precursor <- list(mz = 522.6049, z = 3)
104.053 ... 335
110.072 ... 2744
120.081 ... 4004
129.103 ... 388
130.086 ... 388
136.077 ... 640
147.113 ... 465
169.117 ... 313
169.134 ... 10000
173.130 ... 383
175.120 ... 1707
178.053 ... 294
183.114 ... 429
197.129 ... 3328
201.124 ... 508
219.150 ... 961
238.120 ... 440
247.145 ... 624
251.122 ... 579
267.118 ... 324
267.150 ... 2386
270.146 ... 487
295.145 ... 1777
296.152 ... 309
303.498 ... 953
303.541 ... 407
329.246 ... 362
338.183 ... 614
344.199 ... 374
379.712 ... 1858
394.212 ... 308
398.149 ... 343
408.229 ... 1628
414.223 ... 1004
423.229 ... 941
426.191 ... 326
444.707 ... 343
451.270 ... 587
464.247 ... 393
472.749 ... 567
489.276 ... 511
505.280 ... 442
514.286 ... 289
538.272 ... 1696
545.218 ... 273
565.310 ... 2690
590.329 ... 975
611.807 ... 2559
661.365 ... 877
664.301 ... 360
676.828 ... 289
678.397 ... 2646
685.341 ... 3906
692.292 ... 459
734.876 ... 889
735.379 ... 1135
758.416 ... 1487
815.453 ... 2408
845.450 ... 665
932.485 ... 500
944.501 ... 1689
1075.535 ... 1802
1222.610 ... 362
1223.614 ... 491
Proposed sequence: PVFFMEHLNLYR
Posterior probability: 99%
Mods: none
Mass error: +4.3 ppm
Backbone bonds with an ion: 11 of 11
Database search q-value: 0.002
Precursor neutral mass: 1564.793 Da
Assigned peaks: 104.053 Imm-M; 110.072 Imm-H; 120.081 Imm-F; 136.077 Imm-Y; 169.134 a2; 175.120 y1; 197.129 b2; 219.150 int. VF-CO; 247.145 int. VF; 267.150 int. FF-CO; 295.145 int. FF; 338.183 y2; 344.199 b3; 394.212 int. VFF; 398.149 int. MEH; 408.229 y6++; 444.707 b7++; 451.270 y3; 472.749 y7++; 538.272 y8++; 545.218 int. FMEH; 565.310 y4; 611.807 y9++; 661.365 y5-NH3; 676.828 y10-NH3++; 678.397 y5; 685.341 y10++; 734.876 y11++; 735.379 y11++ 13C; 815.453 y6; 944.501 y7; 1075.535 y8; 1222.610 y9; 1223.614 y9 13C

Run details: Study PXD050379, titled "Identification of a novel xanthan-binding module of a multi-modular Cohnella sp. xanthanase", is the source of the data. The biological material was derived from Cohnella sp. The sample: strain: 56 VKM B-36720; genome: JAZDQE000000000; material: culture supernatant (secretome); extract: in-gel tryptic digest. The peptides result from digestion with trypsin. The spectra come from Q Exactive HF, and fragmentation was by HCD.